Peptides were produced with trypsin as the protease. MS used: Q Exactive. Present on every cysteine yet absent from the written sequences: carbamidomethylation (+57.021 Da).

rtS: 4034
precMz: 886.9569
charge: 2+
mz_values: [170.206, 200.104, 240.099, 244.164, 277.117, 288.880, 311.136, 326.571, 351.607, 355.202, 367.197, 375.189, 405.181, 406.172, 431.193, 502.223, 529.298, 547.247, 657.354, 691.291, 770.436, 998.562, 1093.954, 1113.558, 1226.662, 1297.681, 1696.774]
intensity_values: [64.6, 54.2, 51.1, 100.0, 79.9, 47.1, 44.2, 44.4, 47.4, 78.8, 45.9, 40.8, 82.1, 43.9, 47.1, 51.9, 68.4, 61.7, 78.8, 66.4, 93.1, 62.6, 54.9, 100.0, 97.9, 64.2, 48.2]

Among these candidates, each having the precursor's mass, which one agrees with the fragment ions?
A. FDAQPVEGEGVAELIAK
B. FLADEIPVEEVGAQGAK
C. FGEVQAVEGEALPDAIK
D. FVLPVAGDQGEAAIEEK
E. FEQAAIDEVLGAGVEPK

E, that is, FEQAAIDEVLGAGVEPK. b and y ions matched: 0 for A, 0 for B, 0 for C, 1 for D and 11 for E.

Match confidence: almost certain, 99%
Peak labels:
m/z 200.10: internal QA
m/z 244.16: y2
m/z 277.12: b2
m/z 355.20: y3-H2O
m/z 405.18: b3
m/z 529.30: y5
m/z 547.25: b5
m/z 657.35: y7
m/z 770.44: y8
m/z 998.56: y10
m/z 1113.56: y11
m/z 1226.66: y12
m/z 1297.68: y13